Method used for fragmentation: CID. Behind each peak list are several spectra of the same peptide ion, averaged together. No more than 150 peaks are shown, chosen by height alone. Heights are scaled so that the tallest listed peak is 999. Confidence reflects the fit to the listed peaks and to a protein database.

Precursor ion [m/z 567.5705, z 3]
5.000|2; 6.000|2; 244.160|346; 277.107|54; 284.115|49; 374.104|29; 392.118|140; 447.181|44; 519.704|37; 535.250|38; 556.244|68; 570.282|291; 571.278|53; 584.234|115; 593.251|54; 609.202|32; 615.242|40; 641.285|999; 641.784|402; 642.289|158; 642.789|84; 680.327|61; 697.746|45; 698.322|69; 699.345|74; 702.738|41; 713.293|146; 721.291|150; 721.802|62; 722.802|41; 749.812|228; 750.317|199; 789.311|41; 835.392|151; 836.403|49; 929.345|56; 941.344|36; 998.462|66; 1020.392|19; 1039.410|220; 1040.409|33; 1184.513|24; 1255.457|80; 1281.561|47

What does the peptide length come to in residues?
It has 15 residues.

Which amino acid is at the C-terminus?
The residue is lysine (K).

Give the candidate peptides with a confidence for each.
1. DSGC(cam)PDAYHQPNDPK, probability 99%

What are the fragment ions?
641.285 is y11^2+; 641.784 is y11^2+ isotope; 244.160 is y2; 570.282 is y5; 749.812 is y13^2+; 750.317 is y13^2+ isotope; 642.289 is y11^2+ 2nd isotope; 835.392 is y7; 721.291 is y12^2+; 584.234 is y10-17^2+; 642.789 is y11^2+ 3rd isotope; 698.322 is y6; 998.462 is y8; 721.802 is y12^2+ isotope; 680.327 is y6-18; 571.278 is y5 isotope; 836.403 is y7 isotope; 284.115 is internal-PDA; 1281.561 is y11; 447.181 is internal-PDAY; 535.250 is y9^2+; 1184.513 is y10